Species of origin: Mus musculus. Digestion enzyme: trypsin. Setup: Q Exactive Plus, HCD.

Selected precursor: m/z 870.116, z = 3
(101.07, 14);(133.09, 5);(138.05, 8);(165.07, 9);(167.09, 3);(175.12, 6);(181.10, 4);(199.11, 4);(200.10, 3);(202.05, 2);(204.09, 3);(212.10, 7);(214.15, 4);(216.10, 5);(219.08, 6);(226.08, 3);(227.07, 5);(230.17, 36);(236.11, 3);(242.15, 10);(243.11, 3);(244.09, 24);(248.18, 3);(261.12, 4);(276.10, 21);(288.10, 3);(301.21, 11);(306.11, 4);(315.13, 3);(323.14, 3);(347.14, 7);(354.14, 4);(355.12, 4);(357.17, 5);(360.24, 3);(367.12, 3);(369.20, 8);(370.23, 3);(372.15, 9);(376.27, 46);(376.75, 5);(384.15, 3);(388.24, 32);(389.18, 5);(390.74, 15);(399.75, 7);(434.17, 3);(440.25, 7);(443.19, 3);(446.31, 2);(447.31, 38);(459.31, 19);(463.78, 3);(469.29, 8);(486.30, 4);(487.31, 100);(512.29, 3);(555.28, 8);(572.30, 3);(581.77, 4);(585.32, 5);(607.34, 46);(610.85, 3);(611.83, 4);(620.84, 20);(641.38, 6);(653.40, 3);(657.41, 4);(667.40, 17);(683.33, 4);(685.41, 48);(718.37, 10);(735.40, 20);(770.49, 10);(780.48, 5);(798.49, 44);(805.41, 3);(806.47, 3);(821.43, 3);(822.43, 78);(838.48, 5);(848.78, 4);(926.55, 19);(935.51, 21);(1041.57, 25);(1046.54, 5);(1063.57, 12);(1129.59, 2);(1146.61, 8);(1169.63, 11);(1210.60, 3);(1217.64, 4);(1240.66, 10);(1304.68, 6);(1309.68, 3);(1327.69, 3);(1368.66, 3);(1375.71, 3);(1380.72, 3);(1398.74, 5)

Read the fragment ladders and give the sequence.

Precursor at m/z 870.116 and 3+, hence neutral mass 2607.326 Da.

In the y series, reading runs from the C-terminus and begins at water plus a proton (19.018):
y1 376.27: +357.25 = K(+229.16)
y2 447.31: +71.04 = A
y3 607.34: +160.03 = C(+57.02)
y4 735.40: +128.06 = Q
y5 822.43: +87.03 = S
y6 935.51: +113.08 = L/I
y7 1063.57: +128.06 = Q
y8 1210.60: +147.03 = M(+15.99)
y10 1368.66: +158.06 = maybe A + S, or G + T; order not shown
Gap between the last y ion and the whole peptide (MH+): 1239.67 = an unread stretch

b ladder, starting at 1.007 for a proton, read from the N-terminus:
b1 301.21: +300.20 = A with the terminal +229.16
b2 388.24: +87.03 = S
b3 487.31: +99.07 = V
b5 685.41: +198.10 = maybe P + T; order not shown
b6 798.49: +113.08 = L/I
b7 926.55: +128.06 = Q
b8 1041.57: +115.02 = D
b9 1169.63: +128.06 = Q
b10 1240.66: +71.03 = A
b11 1327.69: +87.03 = S
b12 1398.74: +71.05 = A

Reading, N- to C-terminus: (tmt)-ASV[198.10 Da]LQDQASAM(ox)QLSQC(cam)AK(tmt) (unresolved stretches are given as masses). L is written for L/I.

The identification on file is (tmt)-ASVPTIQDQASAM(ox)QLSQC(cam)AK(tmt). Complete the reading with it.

PT accounts for the 198.10 gap (calc. 198.100).
Whole peptide: calculated 2607.340 Da, measured 2607.326.

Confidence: high, 99%
Explained peaks:
487.31: b3
822.43: y5
685.41: b5
376.27: y1
607.34: y3
798.49: b6
447.31: y2
230.17: whole tag
388.24: b2
1041.57: b8
244.09: internal QD
935.51: y6
276.10: internal M(ox)Q
735.40: y4
926.55: b7
459.31: a3
667.40: b5-18
101.07: Imm-Q
1063.57: y7
301.21: b1
1169.63: b9
718.37: y4-17
1240.66: b10
770.49: a6
242.15: internal IQ
372.15: internal QDQ
1146.61: y8-64
555.28: internal PTIQD
469.29: b3-18
440.25: internal PTIQ
347.14: internal AM(ox)Q
219.08: internal AM(ox)
1304.68: p^2
389.18: internal M(ox)QL
780.48: b6-18
216.10: internal SQ
1398.74: b12
357.17: internal IQD
1046.54: y7-17
306.11: internal SAM(ox)
657.41: a5
683.33: internal PTIQDQ
1217.64: y9-64
214.15: internal IQ-28
181.10: internal PT-18
199.11: internal PT
1327.69: b11
443.19: internal QDQA
200.10: internal QA
1368.66: y10
805.41: y5-17
315.13: internal DQA
1210.60: y8
434.17: internal SAM(ox)Q
360.24: a2
370.23: b2-18
288.10: internal SAM(ox)-18
1309.68: b11-18
1375.71: y11-64
1380.72: b12-18